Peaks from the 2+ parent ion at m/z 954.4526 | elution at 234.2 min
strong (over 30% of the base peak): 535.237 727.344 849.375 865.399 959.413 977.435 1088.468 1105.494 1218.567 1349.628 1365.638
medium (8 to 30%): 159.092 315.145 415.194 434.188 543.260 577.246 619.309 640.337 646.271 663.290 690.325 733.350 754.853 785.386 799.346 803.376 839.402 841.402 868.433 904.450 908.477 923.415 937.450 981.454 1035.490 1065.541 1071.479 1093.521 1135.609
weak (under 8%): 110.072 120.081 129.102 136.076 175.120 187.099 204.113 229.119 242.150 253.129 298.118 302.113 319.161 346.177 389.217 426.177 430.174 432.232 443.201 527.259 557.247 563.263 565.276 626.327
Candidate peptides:
1. LDWQFLQQWQTDGDK | 0.99
Elemental formula: C87H122N22O27; Calculated monoisotopic mass: 1906.8850 Da; Precursor error: +3.0 ppm; Share of listed intensity explained: 56%; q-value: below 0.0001; Source protein: Rhoptry kinase family protein ROP39 (BN1205_072800, V4Z9F7); Location: 130-144; Stretches of unproven order: L1-D2, G13-K15
Ions assigned:
immonium F: 120.081
y1-18: 129.102
immonium W: 159.092
b2: 229.119
internal-LQ: 242.150
internal-DW: 302.113
internal-WQ: 315.145
y3: 319.161
internal-QFL: 389.217
b3: 415.194
internal-DWQ: 430.174
y4: 434.188
internal-QQW: 443.201
y5: 535.237
b4: 543.260
y6-17: 646.271
y6: 663.290
b5: 690.325
y7: 849.375
y8-18: 959.413
y8: 977.435
y9-17: 1088.468
y9: 1105.494
y10: 1218.567
y11: 1365.638

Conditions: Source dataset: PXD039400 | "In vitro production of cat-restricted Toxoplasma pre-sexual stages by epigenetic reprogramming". Organisms in this study: Homo sapiens and Toxoplasma gondii RH. The sample: strain: RH AP2XII-1 mAID / AP2XI-2 mAID; material: infected human foreskin fibroblast cells; genotype: AP2XII-1 and AP2XI-2 conditional double knockdown (auxin-inducible degron); treatment: indole-3-acetic acid (AP2 depletion); time: 48 h; medium: DMEM with 10% fetal bovine serum. Peptides were produced with trypsin as the protease. Recorded on Q Exactive HF.